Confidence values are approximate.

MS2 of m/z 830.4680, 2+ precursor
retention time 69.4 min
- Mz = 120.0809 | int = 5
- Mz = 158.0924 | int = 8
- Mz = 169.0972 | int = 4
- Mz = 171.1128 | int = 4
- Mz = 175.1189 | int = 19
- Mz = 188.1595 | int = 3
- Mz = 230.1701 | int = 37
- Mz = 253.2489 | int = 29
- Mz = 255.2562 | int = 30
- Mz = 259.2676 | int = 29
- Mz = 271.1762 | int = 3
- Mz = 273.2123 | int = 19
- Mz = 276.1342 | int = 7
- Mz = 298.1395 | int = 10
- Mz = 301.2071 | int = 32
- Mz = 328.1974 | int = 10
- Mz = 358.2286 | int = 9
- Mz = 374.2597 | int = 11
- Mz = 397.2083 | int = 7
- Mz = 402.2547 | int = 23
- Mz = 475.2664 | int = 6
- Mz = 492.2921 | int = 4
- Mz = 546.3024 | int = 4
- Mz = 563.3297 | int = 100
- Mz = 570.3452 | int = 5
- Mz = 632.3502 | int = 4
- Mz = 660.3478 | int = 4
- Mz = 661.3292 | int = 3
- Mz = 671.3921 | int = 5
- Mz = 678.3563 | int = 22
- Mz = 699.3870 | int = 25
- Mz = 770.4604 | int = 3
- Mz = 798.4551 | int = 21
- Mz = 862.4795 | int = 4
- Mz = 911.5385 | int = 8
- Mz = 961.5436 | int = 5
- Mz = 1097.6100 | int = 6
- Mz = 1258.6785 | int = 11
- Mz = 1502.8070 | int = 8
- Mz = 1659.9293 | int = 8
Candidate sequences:
#1 (+229.16)-ATPAEVLAN(+0.98)AFGLR - 99%
Precursor mass error: +1.2 ppm | Backbone bonds with an ion: 10 of 13 | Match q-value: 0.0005 | Neutral mass: 1658.921 Da
Peaks accounted for: y_5 563.3297; whole tag 230.1701; b_1 301.2071; b_5 699.3870; b_2 402.2547; y_6 678.3563; b_6 798.4551; y_1 175.1189; a_1 273.2123; a_2 374.2597; y_12 1258.6785; internal-PAE 298.1395; y_3-NH3 328.1974; b_7 911.5385; y_1-NH3 158.0924; parent 1659.9293; internal-AFG 276.1342; internal-PAEV 397.2083; b_9 1097.6100; y_4-NH3 475.2664; y_9 961.5436; a_5 671.3921; Imm-F 120.0809; b_4 570.3452; y_5-NH3 546.3024; y_8 862.4795; internal-PA 169.0972; y_4 492.2921; internal-GL 171.1128; a_6 770.4604; y_2-NH3 271.1762; y_6-NH3 661.3292

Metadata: The sample is from Lathyrus oleraceus subsp. oleraceus. Digested with trypsin. The instrument was Q Exactive.